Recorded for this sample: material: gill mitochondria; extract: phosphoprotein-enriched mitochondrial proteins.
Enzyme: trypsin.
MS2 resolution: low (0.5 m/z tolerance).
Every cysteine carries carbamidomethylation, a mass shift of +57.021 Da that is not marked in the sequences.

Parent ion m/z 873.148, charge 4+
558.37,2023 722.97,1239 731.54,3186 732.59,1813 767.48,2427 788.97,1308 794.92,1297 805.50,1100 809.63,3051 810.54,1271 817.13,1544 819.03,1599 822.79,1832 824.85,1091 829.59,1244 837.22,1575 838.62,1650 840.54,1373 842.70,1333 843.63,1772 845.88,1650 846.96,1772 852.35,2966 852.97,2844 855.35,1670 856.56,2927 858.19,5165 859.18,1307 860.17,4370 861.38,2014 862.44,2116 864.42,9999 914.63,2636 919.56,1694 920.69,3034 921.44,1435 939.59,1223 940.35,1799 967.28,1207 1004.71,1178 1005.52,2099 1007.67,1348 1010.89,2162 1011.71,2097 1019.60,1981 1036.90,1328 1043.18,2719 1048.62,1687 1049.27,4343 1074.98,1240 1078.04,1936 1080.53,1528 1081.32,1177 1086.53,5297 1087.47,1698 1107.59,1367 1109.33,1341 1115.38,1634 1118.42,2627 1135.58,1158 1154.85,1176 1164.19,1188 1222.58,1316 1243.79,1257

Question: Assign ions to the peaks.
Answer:
- 731.54: y7
- 862.44: y8 +M
- 919.56: y9 +G
- 837.22: y18(2+)
- 1049.27: y30(3+)
- 1109.33: b9
- 1078.04: b18(2+)
- 809.63: b22(3+)
- 920.69: b26(3+)
- 1086.53: b31(3+)
- 732.59: y7+i

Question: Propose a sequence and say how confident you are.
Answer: KESESCDCLQGFQM[Oxidation]THSLGGGTGSGMGTLLISK (prob. 95%)

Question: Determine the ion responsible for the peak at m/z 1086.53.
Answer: Ion: b31(3+). m/z: 1086.53. Corresponds to the first 31 residues (KESESCDCLQGFQMTHSLGGGTGSGMGTLLI), charge 3+.

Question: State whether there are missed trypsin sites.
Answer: Missed cleavage count: 1; located after K1.

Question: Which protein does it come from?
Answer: Tubulin beta chain (CGI_10010163, K1PN21), residues 122 to 154.